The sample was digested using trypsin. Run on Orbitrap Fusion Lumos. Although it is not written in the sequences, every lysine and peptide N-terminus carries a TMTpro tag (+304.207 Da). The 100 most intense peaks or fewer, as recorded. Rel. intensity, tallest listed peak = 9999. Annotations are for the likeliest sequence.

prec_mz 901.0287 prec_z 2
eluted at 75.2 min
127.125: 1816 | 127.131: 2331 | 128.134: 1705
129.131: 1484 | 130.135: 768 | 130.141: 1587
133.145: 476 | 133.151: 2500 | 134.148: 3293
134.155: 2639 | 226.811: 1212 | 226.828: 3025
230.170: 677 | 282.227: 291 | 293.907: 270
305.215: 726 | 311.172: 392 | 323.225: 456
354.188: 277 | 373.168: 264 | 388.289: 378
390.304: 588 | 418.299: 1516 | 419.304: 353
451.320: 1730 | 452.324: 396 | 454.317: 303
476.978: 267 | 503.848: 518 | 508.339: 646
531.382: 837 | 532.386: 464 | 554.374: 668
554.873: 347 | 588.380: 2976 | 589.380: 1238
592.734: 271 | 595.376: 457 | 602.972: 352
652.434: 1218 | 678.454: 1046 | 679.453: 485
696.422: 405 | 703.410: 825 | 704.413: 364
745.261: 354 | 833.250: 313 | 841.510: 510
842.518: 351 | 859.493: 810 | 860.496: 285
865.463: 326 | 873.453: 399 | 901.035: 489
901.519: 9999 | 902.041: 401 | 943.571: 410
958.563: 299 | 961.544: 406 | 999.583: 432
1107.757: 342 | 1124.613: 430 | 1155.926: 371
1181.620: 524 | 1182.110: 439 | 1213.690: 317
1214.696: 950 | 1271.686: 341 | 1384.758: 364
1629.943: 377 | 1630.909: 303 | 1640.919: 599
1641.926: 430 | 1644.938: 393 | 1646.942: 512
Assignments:
451.320 y1
588.380 y2
703.410 y3
859.493 y5
418.299 b1
531.382 b2
678.454 b3
841.510 b4
999.583 b6
1213.690 b8
390.304 a1
901.035 p²⁺
305.215 whole tag
127.125 tag reporter
127.131 tag reporter
128.134 tag reporter
129.131 tag reporter
130.135 tag reporter
130.141 tag reporter
133.145 tag reporter
133.151 tag reporter
134.148 tag reporter
134.155 tag reporter
419.304 b1 M+1
452.324 y1 M+1
532.386 b2 M+1
589.380 y2 M+1
679.453 b3 M+1
704.413 y3 M+1
842.518 b4 M+1
860.496 y5 M+1
Peptide matches:
  ILFYTGVN[Deamidated]HK [99%]
Modified residues: deamidation on N8
Matched intensity: 52%
Cleavages seen: 9 of 9
Precursor neutral mass: 1800.043 Da